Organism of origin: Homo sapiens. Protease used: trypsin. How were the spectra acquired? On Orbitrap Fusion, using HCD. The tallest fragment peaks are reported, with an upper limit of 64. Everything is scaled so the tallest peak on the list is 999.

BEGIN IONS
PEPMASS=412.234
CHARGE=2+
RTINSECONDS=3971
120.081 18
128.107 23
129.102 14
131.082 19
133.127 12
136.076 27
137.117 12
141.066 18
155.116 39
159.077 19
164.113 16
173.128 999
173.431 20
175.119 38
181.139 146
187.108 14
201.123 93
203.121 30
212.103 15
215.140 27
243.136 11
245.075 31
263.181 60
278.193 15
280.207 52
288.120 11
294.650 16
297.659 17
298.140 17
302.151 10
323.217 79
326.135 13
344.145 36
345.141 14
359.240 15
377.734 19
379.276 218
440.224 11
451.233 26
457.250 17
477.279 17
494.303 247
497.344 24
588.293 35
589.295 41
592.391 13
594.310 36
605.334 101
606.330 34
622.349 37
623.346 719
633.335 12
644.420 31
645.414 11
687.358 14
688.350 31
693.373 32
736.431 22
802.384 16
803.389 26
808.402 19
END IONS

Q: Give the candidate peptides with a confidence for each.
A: SLEDVVR[+6.0201] 0.99

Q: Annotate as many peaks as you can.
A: 164.11 [y1-NH3], 173.13 [a2], 181.14 [y1], 201.12 [b2], 215.14 [LE-CO internal], 243.14 [LE internal], 245.08 [ED internal], 263.18 [y2-NH3], 280.21 [y2], 326.14 [EDV-H2O internal], 344.15 [EDV internal], 379.28 [y3], 477.28 [y4-NH3], 494.30 [y4], 605.33 [y5-H2O], 623.35 [y5], 736.43 [y6]

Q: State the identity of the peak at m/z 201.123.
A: mz=201.123; ion=b2; description=the first 2 residues (SL), charge 1+

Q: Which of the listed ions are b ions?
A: b2.

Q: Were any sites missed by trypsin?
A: No missed sites.

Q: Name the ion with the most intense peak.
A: m/z 173.128 is assigned as a2, that is, the first 2 residues (SL), charge 1+, minus CO.